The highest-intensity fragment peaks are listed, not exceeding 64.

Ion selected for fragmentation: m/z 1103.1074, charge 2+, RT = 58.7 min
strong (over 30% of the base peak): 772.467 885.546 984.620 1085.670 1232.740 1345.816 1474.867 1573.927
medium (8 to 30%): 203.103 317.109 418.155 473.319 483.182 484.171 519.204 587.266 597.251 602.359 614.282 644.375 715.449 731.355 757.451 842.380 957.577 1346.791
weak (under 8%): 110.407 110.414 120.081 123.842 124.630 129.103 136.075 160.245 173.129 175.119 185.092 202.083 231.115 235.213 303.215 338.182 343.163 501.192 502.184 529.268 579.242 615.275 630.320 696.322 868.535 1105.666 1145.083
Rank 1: TTSNDIVEIFTVLGIEAVRK
Confidence in the match: 99%
Next best: none
Elemental formula: C98H165N25O32
Calculated mass: 2204.2052 Da
Precursor mass error: -2.3 ppm
Bonds covered: 14 of 19
Neutral mass: 2204.200 Da
Assignments: 120.08 -> imm. F, 129.10 -> y1-H2O, 185.09 -> b2-H2O, 202.08 -> int. SN, 203.10 -> b2, 303.22 -> y2, 317.11 -> int. SND, 343.16 -> int. NDI, 418.16 -> int. TSND, 473.32 -> y4, 501.19 -> b5-H2O, 502.18 -> b5-NH3, 519.20 -> b5, 602.36 -> y5, 614.28 -> b6-H2O, 715.45 -> y6, 731.36 -> b7, 772.47 -> y7, 842.38 -> b8-H2O, 868.54 -> y8-NH3, 885.55 -> y8, 984.62 -> y9, 1085.67 -> y10, 1232.74 -> y11, 1345.82 -> y12, 1474.87 -> y13, 1573.93 -> y14

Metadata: The biological material was derived from Homo sapiens. Protease: trypsin. Fragmented by HCD.